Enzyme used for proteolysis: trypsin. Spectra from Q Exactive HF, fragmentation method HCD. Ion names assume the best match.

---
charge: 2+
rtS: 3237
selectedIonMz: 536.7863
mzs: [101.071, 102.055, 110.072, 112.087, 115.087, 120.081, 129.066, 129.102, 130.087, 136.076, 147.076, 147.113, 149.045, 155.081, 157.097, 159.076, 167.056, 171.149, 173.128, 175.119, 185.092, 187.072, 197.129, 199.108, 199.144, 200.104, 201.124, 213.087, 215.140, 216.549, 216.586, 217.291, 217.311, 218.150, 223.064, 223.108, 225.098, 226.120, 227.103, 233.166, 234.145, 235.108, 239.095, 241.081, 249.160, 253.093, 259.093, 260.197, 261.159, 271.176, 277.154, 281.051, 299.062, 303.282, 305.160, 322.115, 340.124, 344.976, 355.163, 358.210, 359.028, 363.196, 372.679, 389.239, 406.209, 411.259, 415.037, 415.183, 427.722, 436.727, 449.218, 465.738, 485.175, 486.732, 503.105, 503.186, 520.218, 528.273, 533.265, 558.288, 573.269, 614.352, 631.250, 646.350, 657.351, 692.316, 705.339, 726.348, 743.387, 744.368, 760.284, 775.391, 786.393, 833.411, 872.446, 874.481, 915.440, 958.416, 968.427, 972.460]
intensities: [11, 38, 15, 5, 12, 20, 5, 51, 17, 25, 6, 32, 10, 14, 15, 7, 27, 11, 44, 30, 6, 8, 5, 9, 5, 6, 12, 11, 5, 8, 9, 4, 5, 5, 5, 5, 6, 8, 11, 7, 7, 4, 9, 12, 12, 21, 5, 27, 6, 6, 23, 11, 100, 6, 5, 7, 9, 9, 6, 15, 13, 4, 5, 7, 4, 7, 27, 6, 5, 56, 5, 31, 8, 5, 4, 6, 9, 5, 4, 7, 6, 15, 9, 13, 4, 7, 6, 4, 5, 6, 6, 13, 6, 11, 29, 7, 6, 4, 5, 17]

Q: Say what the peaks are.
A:
102.055  E immonium
112.087  R-17 immonium
129.102  y1-18
130.087  y1-17
147.113  y1
173.128  a2
201.124  b2
427.722  y7-18^2+
436.727  y7^2+
528.273  precursor-17^2+
533.265  y4
646.350  y5
775.391  y6
872.446  y7

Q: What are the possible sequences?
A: SLPELDRDK
How sure: 99%
Not ruled out: nothing close

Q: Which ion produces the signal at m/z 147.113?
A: m/z 147.113 is identified as y1, representing the last residue (K), charge 1+.

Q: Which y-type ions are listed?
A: y1, y4, y5, y6 and y7.

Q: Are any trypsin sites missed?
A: n = 1; after R7.

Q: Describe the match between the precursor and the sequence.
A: Theoretical m/z = 536.7853, thus error = +1.9 ppm.